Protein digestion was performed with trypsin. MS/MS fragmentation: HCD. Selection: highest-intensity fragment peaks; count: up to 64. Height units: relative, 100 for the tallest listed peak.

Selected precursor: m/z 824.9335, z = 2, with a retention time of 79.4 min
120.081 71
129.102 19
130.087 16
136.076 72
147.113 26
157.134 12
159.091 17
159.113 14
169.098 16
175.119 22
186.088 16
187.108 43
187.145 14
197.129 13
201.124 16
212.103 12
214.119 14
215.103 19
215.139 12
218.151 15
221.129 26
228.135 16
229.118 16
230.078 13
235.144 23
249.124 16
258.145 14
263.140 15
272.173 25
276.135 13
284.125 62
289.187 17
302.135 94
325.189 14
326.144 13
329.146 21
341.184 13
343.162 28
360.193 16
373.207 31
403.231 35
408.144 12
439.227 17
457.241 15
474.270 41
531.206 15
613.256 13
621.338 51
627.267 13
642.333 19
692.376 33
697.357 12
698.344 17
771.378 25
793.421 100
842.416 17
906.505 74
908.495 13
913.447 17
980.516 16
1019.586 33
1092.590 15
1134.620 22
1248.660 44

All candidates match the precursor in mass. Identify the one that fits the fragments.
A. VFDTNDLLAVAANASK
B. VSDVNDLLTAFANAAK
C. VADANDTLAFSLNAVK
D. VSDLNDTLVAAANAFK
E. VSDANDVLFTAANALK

VSDVNDLLTAFANAAK, option B.

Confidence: 0.99
Fragment ions:
147.113,y1 +K
218.151,y2 +A
289.187,y3 +A
403.231,y4 +N
474.270,y5 +A
621.338,y6 +F
692.376,y7 +A
793.421,y8 +T
906.505,y9 +L
1019.586,y10 +L
1134.620,y11 +D
1248.660,y12 +N
187.108,b2 +VS
302.135,b3 +D
129.102,y1-H2O
130.087,y1-NH3
201.124,y2-NH3
457.241,y5-NH3
169.098,b2-H2O
284.125,b3-H2O
159.113,a2
186.088,int. AN
187.145,int. LT-CO
197.129,int. LT-H2O
214.119,int. VN
215.103,int. DV
215.139,int. LT
229.118,int. DL
230.078,int. ND
329.146,int. DVN
343.162,int. NDL
120.081,immonium F